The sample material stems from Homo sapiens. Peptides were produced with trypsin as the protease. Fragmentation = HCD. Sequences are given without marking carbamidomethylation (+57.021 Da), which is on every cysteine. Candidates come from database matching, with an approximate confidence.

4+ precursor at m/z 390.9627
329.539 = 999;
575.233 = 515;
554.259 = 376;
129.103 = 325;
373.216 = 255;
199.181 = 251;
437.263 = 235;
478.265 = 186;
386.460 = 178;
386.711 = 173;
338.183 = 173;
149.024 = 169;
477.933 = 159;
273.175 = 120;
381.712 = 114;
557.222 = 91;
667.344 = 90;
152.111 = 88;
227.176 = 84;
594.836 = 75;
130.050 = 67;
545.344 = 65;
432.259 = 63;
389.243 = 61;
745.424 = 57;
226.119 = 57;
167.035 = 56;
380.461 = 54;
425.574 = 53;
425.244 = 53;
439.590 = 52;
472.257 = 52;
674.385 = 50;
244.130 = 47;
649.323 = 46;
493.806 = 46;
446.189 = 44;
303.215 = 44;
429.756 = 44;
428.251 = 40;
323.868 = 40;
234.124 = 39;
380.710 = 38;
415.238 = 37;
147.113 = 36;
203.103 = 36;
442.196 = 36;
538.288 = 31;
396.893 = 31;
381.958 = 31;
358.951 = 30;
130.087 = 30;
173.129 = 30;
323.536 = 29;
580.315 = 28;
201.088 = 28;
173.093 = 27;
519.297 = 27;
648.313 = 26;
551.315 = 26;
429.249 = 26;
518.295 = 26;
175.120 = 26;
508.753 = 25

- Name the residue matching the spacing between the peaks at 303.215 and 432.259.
  Here the gap is 129.044, a match for glutamate (E) with its residue mass of 129.043.

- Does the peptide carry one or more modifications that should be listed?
  Yes, the peptide carries acetylation on the N-terminus.

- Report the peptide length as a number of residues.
  It has 13 residues.

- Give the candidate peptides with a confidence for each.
  (+42.01)-SDKSDLKAELERK
Est. probability: 99%

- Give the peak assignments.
  * 329.539 = y8^3
* 575.233 = b5
* 129.103 = y1-H2O
* 373.216 = y6^2
* 437.263 = y7^2
* 478.265 = y12^3 iso1
* 386.460 = prec-H2O^4
* 386.711 = prec-NH3^4
* 477.933 = y12^3
* 273.175 = y4^2
* 557.222 = b5-H2O
* 152.111 = y2^2
* 594.836 = y10^2
* 130.050 = b1
* 545.344 = y4
* 432.259 = y3
* 745.424 = y6
* 439.590 = y11^3
* 674.385 = y5
* 244.130 = internal DK
* 493.806 = y8^2
* 446.189 = internal DKSD
* 303.215 = y2
* 428.251 = internal DLKA
* 147.113 = y1
* 442.196 = b4-H2O
* 396.893 = y10^3
* 130.087 = y1-NH3
* 201.088 = internal AE
* 173.093 = internal AE-CO
* 551.315 = y9^2
* 508.753 = b9^2